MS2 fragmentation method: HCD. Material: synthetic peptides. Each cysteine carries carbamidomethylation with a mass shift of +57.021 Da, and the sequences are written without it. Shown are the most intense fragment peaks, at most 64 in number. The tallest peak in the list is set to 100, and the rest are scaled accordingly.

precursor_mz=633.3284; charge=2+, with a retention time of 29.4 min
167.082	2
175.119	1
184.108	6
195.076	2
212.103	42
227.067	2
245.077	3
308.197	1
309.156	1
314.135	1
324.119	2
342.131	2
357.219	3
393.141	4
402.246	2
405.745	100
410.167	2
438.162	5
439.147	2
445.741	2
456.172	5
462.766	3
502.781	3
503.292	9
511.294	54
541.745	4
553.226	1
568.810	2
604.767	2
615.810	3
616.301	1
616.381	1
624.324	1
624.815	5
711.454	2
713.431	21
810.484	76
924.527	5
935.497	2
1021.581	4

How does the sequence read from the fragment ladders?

With m/z 633.3284 and charge 2+, the precursor has a neutral mass of 1264.642 Da.

Here is the y series, read from the C-terminus and starting from water plus a proton (19.018):
y1 175.119: +156.101 = R
y3 402.246: +227.127 = a gap consistent with A + R, or L/I + N, or Q + V
y4 503.292: +101.046 = T
y5 616.381: +113.089 = L/I
y6 713.431: +97.050 = P
y7 810.484: +97.053 = P
y8 924.527: +114.043 = N
y9 1021.581: +97.054 = P
From the final y ion to the whole peptide (MH+): 244.07 = a gap consistent with D + E, or M(+15.99) + P

With a proton (1.007) as the starting point, the b ladder from the N-terminus reads:
b2 245.077: +244.070 = a gap consistent with D + E, or M(+15.99) + P
b3 342.131: +97.054 = P
b4 456.172: +114.041 = N
b5 553.226: +97.054 = P

The steps fix [gap 244.070]PNPPLT[gap 227.127]R, where a mass stands for residues that they leave open. L stands for leucine or isoleucine, which have the same mass.

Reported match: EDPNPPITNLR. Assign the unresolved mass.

244.070 Da is ED, whose residues add up to 244.070.
227.127 Da is NL, whose residues add up to 227.127.
Total: 1264.641 Da calculated, 1264.642 Da from the precursor.

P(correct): 99%
Peak assignments: 175.119 = y1, 184.108 = int(PN-CO), 212.103 = int(PN), 227.067 = b2-H2O, 245.077 = b2, 308.197 = int(PPI), 309.156 = int(PNP), 314.135 = a3, 324.119 = b3-H2O, 342.131 = b3, 357.219 = y6++, 402.246 = y3, 405.745 = y7++, 438.162 = b4-H2O, 439.147 = b4-NH3, 456.172 = b4, 462.766 = y8++, 502.781 = y9-NH3++, 503.292 = y4, 511.294 = y9++, 553.226 = b5, 568.810 = y10++, 616.381 = y5, 624.324 = p-H2O++, 624.815 = p-NH3++, 713.431 = y6, 810.484 = y7, 924.527 = y8, 1021.581 = y9